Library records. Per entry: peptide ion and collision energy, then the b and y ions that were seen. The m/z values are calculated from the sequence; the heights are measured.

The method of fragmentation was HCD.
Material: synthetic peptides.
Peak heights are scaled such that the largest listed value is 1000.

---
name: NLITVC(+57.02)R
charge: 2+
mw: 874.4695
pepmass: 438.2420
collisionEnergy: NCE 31
MZ: [648.350,761.434,535.266,228.134,175.119,434.218,341.218,381.221,335.150,442.266]
I: [1000,1000,880,290,250,190,100,80,60,60]
ann: ["y5","y6","y4","b2","y1","y3","b3","y6^2","y2","b4"]

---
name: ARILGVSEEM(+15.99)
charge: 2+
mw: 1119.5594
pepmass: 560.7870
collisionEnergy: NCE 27
MZ: [610.404,166.053,955.521,826.478,295.096,511.170,454.314,697.436,511.335,667.260,341.230,228.146,424.138,478.264,780.344,413.743]
I: [1000,910,760,630,350,340,280,260,100,80,60,40,40,30,20,10]
ann: ["b6","y1","b9","b8","y2","y4","b4","b7","b5","y6","b3","b2","y3","b9^2","y7","b8^2"]

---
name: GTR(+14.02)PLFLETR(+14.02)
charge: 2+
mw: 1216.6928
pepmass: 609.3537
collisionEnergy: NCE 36
MZ: [889.514,290.182,928.525,189.135,679.377,329.193,686.398,792.461,799.482,445.261,532.309,1029.573,159.076,419.225,539.330,515.290,530.319]
I: [1000,980,530,360,280,190,160,150,130,120,100,80,50,50,30,20,20]
ann: ["y7","y2","b8","y1","y5","b3","b6","y6","b7","y7^2","y4","b9","b2","y3","b5","b9^2","y8^2"]

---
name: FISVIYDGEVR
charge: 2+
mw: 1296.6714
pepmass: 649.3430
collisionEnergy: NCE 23
MZ: [1037.526,738.342,851.426,261.160,950.494,348.192,447.260,575.278,460.251,560.344,519.267,274.187,426.217,175.119,575.809,1150.610,723.408,838.435]
I: [1000,580,540,410,150,140,140,120,80,80,40,30,30,20,20,20,10,10]
ann: ["y9","y6","y7","b2","y8","b3","b4","y5","y4","b5","y9^2","y2","y7^2","y1","y10^2","y10","b6","b7"]

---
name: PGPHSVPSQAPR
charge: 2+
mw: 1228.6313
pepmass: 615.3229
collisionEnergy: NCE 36
MZ: [655.352,841.453,754.421,978.512,489.759,155.081,389.193,566.797,538.286,476.225,558.299,272.172,1132.586,175.119,575.294,958.474,1075.564,252.134,343.209,887.437]
I: [1000,750,250,180,140,120,110,110,100,80,80,50,50,40,40,40,30,20,20,20]
ann: ["y6","y8","y7","y9","y9^2","b2","b4","y11^2","y10^2","b5","y5","y2","y11","y1","b6","b10","y10","b3","y3","b9"]

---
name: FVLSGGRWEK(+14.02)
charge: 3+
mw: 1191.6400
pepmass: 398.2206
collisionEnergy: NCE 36
MZ: [833.426,417.217,473.759,746.394,161.128,476.250,247.144,373.701,946.510,290.171,689.373,345.190]
I: [1000,640,400,380,340,170,130,100,80,70,60,20]
ann: ["y7","y7^2","y8^2","y6","y1","y3","b2","y6^2","y8","y2","y5","y5^2"]